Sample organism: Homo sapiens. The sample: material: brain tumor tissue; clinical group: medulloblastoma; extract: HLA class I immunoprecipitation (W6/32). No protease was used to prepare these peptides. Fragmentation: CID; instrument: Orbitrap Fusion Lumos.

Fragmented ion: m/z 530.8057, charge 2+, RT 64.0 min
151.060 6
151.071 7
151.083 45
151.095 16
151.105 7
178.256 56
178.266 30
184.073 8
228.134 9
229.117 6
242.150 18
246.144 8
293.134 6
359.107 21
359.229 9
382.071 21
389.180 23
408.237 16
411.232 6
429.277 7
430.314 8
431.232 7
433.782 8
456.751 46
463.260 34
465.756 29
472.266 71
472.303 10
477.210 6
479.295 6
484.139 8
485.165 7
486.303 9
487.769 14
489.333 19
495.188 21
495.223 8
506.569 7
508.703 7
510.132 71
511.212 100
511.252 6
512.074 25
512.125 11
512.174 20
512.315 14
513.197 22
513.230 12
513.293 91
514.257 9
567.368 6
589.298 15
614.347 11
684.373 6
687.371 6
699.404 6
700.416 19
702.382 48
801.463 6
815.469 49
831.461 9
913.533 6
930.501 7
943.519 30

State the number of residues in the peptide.
Its length is 9 residues.

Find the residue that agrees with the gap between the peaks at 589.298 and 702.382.
Gap 113.084: leucine or isoleucine (L/I), residue mass 113.084.

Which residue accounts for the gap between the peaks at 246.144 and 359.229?
Observed 113.085, residue mass 113.084, matched to leucine or isoleucine (L/I).

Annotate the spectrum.
- 246.14: y2
- 359.23: y3
- 831.46: y7
- 589.30: b5
- 702.38: b6
- 815.47: b7
- 408.24: b7(2+)
- 943.52: b8
- 472.27: b8(2+)
- 228.13: y2-H2O
- 229.12: y2-NH3
- 684.37: b6-H2O
- 463.26: b8-H2O(2+)

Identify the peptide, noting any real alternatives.
  KTPDFILQV, probability 98%

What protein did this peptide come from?
CDAN1-interacting nuclease 1 (CDIN1, Q9Y2V0), residues 193 to 201.